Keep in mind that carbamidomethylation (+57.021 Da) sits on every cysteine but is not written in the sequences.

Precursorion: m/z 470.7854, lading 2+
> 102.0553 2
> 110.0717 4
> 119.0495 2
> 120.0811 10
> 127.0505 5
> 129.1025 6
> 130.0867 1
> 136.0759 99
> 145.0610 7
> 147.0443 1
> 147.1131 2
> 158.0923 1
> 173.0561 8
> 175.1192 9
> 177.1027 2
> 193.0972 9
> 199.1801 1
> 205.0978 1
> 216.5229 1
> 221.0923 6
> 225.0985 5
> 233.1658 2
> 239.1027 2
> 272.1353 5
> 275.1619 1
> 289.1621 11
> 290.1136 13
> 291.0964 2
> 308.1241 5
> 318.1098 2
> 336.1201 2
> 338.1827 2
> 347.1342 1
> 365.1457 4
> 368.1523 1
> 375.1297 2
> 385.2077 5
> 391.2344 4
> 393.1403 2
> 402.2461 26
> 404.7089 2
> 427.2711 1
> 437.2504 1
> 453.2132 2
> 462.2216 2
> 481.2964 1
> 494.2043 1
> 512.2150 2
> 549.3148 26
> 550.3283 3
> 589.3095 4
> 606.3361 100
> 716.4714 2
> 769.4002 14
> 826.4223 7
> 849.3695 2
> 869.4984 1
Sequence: SHIVIPFK
Estimated confidence: high, 90%
Elemental formula: C46H73N11O10
Theoretical neutral mass: 939.5542 Da
Precursor mass error: +2.2 ppm
Bonds covered: 6 of 7
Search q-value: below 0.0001
Precursor neutral mass: 939.556 Da
Stretches of unproven order: P6-F7
Fragment assignments: 120.0811 imm(F) | 129.1025 y1-H2O | 225.0985 b2 | 391.2344 y3 | 110.0717 imm(H) | 147.1131 y1 | 338.1827 b3 | 716.4714 y6 | 130.0867 y1-NH3 | 437.2504 b4 | 427.2711 y7 2+

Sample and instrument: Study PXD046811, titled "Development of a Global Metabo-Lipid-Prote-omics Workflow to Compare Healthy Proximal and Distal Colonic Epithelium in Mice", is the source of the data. The sample is from Mus musculus. The sample: genotype: wild type; health: healthy. Digested with trypsin. Data were collected with HCD fragmentation on Q Exactive HF-X.